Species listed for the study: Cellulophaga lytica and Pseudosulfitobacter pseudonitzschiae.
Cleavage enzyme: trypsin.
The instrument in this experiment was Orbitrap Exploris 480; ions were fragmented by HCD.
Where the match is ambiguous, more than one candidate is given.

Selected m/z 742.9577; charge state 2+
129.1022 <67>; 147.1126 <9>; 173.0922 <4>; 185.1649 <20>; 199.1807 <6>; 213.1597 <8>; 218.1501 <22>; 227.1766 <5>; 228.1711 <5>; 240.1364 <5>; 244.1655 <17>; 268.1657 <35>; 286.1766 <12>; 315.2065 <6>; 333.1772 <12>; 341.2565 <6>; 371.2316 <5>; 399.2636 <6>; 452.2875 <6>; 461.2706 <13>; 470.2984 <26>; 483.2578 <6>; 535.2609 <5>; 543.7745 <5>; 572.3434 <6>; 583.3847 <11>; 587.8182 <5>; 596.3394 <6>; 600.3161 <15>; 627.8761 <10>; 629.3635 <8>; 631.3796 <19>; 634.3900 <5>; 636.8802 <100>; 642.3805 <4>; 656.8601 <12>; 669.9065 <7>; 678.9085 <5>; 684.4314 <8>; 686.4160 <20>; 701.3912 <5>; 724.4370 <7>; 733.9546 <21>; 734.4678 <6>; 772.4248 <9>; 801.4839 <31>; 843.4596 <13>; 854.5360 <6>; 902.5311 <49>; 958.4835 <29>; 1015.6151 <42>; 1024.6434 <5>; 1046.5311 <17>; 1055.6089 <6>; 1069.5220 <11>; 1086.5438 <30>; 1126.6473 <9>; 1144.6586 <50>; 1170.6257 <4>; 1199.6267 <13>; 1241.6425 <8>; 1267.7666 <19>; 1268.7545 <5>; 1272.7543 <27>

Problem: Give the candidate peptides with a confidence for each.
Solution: LVKELTGLGLKDAK (0.99)

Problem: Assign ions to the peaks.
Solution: y1-H2O = 129.1022, y1 = 147.1126, a2 = 185.1649, b2 = 213.1597, y2 = 218.1501, internal-VK = 228.1711, y3 = 333.1772, b3 = 341.2565, b7^2 = 371.2316, b4-H2O = 452.2875, y4 = 461.2706, b4 = 470.2984, b5 = 583.3847, y12-H2O^2 = 627.8761, y6 = 631.3796, b12^2 = 634.3900, y12^2 = 636.8802, b13^2 = 669.9065, b6 = 684.4314, y13^2 = 686.4160, precursor-H2O^2 = 733.9546, y8 = 801.4839, b8 = 854.5360, y9 = 902.5311, y10 = 1015.6151, b10 = 1024.6434, y11-H2O = 1126.6473, y11 = 1144.6586, b12 = 1267.7666, y12 = 1272.7543

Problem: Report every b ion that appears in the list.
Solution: b2, b3, b4, b5, b6, b7, b8, b10, b12 and b13.

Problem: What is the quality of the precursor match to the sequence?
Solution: The expected m/z is 742.9560, making the error +2.3 ppm.

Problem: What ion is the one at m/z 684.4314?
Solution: mz=684.4314; ion=b6; description=the first 6 residues (LVKELT), charge 1+

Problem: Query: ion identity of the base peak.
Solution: The peak at m/z 636.8802 belongs to y12^2, i.e. the last 12 residues (KELTGLGLKDAK), charge 2+.